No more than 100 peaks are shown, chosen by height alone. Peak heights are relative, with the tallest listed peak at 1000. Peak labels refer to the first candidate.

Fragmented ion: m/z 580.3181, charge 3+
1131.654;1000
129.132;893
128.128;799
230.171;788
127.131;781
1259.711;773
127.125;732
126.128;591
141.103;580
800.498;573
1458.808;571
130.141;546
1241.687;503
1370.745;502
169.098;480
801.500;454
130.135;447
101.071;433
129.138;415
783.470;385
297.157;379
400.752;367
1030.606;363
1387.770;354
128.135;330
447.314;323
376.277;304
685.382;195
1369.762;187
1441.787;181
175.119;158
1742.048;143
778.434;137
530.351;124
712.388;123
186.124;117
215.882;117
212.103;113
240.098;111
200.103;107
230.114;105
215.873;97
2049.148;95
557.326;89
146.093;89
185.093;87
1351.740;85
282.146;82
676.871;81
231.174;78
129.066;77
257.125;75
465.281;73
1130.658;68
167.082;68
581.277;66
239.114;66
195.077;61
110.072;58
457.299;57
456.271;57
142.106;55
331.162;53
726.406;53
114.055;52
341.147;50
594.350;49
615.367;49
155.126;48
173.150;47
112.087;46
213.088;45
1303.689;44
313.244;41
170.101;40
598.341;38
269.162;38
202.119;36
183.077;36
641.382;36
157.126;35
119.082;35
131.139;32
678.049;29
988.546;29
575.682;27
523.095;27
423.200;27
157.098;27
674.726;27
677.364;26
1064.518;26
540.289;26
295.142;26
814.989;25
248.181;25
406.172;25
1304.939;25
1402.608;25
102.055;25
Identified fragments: y1 +R at 175.119; y6 at 800.498; y6²⁺ at 400.752; y9 +TTQ at 1130.658; b1 +(ac)-A at 114.055; b2 +A at 185.093; b3 +P at 282.146; y6-NH3 at 783.470; y7-NH3²⁺ at 456.271; y10-NH3 at 1241.687; b2-H2O at 167.082; a2 at 157.098; internal-PGG at 212.103; internal-PAQ at 297.157; internal-QTT at 331.162; immonium Q at 101.071; immonium R-NH3 at 112.087; whole tag at 230.171; reporter at 126.128; reporter at 127.125; reporter at 127.131; reporter at 128.128; reporter at 128.135; reporter at 129.132; reporter at 129.138; reporter at 130.135; reporter at 130.141; reporter at 131.139; whole tag isotope at 231.174; y6 isotope at 801.500
Call: (ac)-AAPAQQTTQPGGGK(tmt)R (confidence 99%)
PTMs: acetylation on the N-terminus and a TMT 6/10/11-plex tag on K14 | Formula: C70[13C]4H124N23[15N]O24 | Theoretical neutral mass: 1737.9325 Da | Precursor mass error: -0.0 ppm | Matched intensity: 53% | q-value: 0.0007 | Protein match: THUMP domain-containing protein 1 (THUMPD1, Q9NXG2) | Protein's organism: Homo sapiens | Measured neutral mass: 1737.932 Da | Order taken from the database: A4-Q6, T7-Q9, P10-K14

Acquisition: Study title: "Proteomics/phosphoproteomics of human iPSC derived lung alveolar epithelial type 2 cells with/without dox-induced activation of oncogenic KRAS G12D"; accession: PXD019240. The origin of the sample is Homo sapiens. Conditions of this sample: strain: iPSC line with NKX2-1 GFP and SFTPC tdTomato reporters; material: iPSC-derived alveolar epithelial type 2 cells; genotype: doxycycline-inducible KRAS G12D in AAVS1; extract: whole proteome; tmt mix: doxycycline vs vehicle. Digestion was done with trypsin. The spectra were recorded on Q Exactive HF-X. The peak lists were processed by MaxQuant, which moves fragments of known charge to their 1+ m/z.